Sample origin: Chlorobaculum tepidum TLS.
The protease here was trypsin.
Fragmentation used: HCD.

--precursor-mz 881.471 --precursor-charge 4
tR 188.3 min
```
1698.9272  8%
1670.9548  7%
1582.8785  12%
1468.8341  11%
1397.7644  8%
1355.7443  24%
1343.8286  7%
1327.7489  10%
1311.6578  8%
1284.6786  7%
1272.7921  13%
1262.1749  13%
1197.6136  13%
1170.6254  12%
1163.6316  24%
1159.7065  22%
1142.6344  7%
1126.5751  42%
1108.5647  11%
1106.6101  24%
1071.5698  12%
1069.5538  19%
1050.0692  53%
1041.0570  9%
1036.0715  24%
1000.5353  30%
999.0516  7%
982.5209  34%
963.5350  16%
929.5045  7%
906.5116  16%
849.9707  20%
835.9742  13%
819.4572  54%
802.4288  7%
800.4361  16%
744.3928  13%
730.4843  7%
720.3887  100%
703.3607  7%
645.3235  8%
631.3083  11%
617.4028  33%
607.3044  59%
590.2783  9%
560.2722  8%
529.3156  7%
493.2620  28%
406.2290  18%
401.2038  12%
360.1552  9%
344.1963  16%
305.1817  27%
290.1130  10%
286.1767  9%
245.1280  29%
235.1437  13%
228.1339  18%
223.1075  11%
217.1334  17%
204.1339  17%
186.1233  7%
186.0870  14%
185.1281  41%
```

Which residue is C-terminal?
Lysine, written K.

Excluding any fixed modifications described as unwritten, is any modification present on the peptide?
Nope.

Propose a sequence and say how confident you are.
IATDPFVGKLTFFRVYSGVLNAGSYVLNSTTGK
Confidence: confident, 99%

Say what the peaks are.
185.1281	b_2
186.0870	int. NA
186.1233	y_2-H2O
204.1339	y_2
217.1334	int. PF-CO
228.1339	int. LN
245.1280	int. PF
286.1767	b_3
305.1817	y_3
344.1963	int. PFV
360.1552	int. DPF
401.2038	b_4
406.2290	y_4
493.2620	y_5
529.3156	int. PFVGK
590.2783	y_6-NH3
607.3044	y_6
645.3235	b_6
703.3607	y_7-NH3
720.3887	y_7
744.3928	b_7
802.4288	y_8-NH3
819.4572	y_8
929.5045	b_9
982.5209	y_9
1000.5353	b_18^2+
1041.0570	b_19-H2O^2+
1050.0692	b_19^2+
1069.5538	y_10
1106.6101	b_20^2+
1108.5647	y_11-H2O
1126.5751	y_11
1163.6316	b_21^2+
1197.6136	y_12
1262.1749	b_24-H2O^2+
1311.6578	y_13

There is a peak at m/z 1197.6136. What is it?
The peak at m/z 1197.6136 comes from y_12, that is, the last 12 residues (AGSYVLNSTTGK), charge 1+.